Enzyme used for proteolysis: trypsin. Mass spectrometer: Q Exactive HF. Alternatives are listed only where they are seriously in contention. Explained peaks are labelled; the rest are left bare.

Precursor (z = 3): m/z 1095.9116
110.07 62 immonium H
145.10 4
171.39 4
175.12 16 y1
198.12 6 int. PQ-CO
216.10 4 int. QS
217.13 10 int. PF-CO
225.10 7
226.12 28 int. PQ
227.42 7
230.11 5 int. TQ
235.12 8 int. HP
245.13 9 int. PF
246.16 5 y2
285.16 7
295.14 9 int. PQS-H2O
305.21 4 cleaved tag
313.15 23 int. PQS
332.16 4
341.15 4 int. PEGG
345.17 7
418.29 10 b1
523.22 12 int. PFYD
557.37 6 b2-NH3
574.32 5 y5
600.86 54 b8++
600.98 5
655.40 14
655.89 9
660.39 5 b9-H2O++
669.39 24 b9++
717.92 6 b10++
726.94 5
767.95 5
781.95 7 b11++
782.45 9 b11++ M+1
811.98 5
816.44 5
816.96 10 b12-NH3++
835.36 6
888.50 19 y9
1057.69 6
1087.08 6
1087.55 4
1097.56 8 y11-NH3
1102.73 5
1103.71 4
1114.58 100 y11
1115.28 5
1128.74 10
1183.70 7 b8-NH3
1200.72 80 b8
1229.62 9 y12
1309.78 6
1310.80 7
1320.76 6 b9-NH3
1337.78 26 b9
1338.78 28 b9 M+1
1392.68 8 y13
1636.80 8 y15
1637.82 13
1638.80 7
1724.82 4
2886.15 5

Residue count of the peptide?
Number of residues: 27.

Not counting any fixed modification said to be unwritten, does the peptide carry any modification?
Yes. What should be reported: an iTRAQ 8-plex tag on the N-terminus.

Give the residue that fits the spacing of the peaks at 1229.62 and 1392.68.
Gap 163.06: tyrosine (Y), residue mass 163.06.

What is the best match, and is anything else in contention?
[iTRAQ8plex]-IRPLTSLDHPQSPFYDPEGGSITQVAR
P(correct): 99%